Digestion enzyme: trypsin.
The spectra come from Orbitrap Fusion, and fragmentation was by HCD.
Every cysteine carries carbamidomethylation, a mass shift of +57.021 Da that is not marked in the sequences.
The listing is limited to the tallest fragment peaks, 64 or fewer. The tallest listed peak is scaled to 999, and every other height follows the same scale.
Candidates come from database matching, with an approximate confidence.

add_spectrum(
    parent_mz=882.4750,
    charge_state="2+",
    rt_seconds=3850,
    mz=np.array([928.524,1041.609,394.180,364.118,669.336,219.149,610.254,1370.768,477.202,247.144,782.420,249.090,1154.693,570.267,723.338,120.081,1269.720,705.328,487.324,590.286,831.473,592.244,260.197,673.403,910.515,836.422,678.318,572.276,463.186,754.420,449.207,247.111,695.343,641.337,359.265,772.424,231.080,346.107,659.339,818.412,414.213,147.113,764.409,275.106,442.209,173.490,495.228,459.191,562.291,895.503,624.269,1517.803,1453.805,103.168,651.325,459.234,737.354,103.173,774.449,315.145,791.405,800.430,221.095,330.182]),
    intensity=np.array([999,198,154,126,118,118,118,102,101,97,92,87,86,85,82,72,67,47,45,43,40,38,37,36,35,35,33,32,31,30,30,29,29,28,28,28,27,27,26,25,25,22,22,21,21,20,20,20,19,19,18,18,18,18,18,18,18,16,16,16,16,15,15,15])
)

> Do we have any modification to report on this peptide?
Yes, it bears oxidation on M3.

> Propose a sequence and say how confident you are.
  FVM[+15.9949]TDLLPGTWQVLK (99%)

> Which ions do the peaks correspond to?
Imm-F (120.08), y1 (147.11), a2 (219.15), internal M[+15.9949]T-CO (221.10), internal M[+15.9949]T-H2O (231.08), internal VM[+15.9949] (247.11), b2 (247.14), internal M[+15.9949]T (249.09), y2 (260.20), internal WQ (315.15), b3-CH4SO (330.18), internal M[+15.9949]TD-H2O (346.11), y3 (359.27), internal M[+15.9949]TD (364.12), b3 (394.18), internal WQV (414.21), internal PGTW (442.21), internal VM[+15.9949]TD (463.19), internal M[+15.9949]TDL (477.20), y4 (487.32), b4 (495.23), internal PGTWQ (570.27), b5-H2O (592.24), b5 (610.25), b6-CH4SO (659.34), internal PGTWQV (669.34), y5 (673.40), a6 (695.34), b6-H2O (705.33), b6 (723.34), b7-CH4SO (772.42), y6 (774.45), y14-NH3^2 (800.43), b7-H2O (818.41), y7 (831.47), b7 (836.42), y8-H2O (910.52), y8 (928.52), y9 (1041.61), y10 (1154.69), y11 (1269.72), y12 (1370.77), y13-CH4SO (1453.81), y13 (1517.80)